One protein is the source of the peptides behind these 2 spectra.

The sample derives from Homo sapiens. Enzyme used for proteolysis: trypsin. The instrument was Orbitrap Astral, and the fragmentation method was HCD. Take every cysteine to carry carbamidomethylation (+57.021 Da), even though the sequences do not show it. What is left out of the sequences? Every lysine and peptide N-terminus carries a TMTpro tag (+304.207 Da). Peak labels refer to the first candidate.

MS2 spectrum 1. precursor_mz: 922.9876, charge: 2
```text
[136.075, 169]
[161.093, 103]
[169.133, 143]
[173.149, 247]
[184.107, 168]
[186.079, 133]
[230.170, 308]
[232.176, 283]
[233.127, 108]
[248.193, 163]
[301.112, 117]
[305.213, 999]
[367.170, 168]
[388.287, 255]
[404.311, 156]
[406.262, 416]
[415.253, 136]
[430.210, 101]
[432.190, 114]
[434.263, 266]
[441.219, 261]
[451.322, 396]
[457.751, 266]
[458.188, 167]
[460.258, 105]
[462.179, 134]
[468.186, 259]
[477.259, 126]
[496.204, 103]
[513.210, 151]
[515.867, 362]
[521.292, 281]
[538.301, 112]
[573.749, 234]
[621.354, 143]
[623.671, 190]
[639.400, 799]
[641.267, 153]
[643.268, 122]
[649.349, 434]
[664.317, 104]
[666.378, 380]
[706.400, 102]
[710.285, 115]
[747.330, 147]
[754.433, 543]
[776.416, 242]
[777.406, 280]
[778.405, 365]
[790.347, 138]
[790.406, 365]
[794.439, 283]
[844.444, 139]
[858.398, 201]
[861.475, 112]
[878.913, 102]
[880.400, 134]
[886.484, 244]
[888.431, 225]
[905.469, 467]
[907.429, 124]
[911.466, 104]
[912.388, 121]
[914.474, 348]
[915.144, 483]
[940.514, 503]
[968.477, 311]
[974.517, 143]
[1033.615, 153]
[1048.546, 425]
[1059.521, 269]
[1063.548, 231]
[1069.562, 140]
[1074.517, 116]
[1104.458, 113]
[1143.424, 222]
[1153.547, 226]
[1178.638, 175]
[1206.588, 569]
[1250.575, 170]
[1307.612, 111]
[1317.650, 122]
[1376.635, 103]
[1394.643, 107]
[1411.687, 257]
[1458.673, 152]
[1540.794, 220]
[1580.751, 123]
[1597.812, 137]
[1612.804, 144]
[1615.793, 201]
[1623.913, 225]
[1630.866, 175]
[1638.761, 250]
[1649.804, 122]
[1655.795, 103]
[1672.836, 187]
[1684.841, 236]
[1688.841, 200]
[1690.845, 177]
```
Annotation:
y1 +K: 451.322
y3 +TS: 639.400
y4 +D: 754.433
y5 +W: 940.514
y9: 1411.687
b1 +E: 434.263
b2 +S: 521.292
b3 +Q: 649.349
b4 +Q: 777.406
b5 +Q: 905.469
b7 +WD: 1206.588
b8 +T: 1307.612
b9 +S: 1394.643
b5-NH3: 888.431
b6-NH3: 1074.517
b9-H2O: 1376.635
a1: 406.262
a3: 621.354
prec-NH3++: 914.474
whole tag: 305.213
Likeliest peptide: ESQQQWDTSK (99%)

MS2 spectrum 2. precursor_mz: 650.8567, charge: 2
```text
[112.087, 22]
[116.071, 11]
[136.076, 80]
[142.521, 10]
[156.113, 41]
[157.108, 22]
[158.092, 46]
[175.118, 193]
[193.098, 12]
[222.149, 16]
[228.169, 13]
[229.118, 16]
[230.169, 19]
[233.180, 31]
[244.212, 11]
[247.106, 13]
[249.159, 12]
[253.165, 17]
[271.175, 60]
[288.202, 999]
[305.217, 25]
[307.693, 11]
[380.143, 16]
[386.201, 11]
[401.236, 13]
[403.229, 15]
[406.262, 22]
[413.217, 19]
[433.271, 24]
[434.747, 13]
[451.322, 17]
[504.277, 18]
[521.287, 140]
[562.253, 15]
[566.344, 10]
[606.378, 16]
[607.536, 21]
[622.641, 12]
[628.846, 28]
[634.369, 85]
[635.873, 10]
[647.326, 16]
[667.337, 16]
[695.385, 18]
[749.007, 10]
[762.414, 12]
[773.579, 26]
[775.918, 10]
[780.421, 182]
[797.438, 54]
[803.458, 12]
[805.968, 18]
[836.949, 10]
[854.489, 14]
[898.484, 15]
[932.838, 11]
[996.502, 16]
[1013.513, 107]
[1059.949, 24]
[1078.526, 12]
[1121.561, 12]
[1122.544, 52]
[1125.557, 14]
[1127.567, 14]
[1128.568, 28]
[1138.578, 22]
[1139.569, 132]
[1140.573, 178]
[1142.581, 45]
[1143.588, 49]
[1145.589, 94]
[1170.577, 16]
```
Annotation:
y1 +R: 175.118
y2 +L: 288.202
y3 +D: 403.229
y4 +T: 504.277
y5 +Y: 667.337
y6 +L: 780.421
b1 +T: 406.262
b2 +D: 521.287
b3 +L: 634.369
b4 +Y: 797.438
b5 +T: 898.484
b6 +D: 1013.513
y1-H2O: 157.108
y1-NH3: 158.092
y2-NH3: 271.175
y3-NH3: 386.201
y6-H2O: 762.414
a3: 606.378
internal DL: 229.118
internal YTD: 380.143
Imm-R-NH3: 112.087
Imm-Y: 136.076
Likeliest peptide: TDLYTDLR (99%)

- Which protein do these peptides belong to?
  Spectrin beta chain, non-erythrocytic 1 (SPTBN1, Q01082).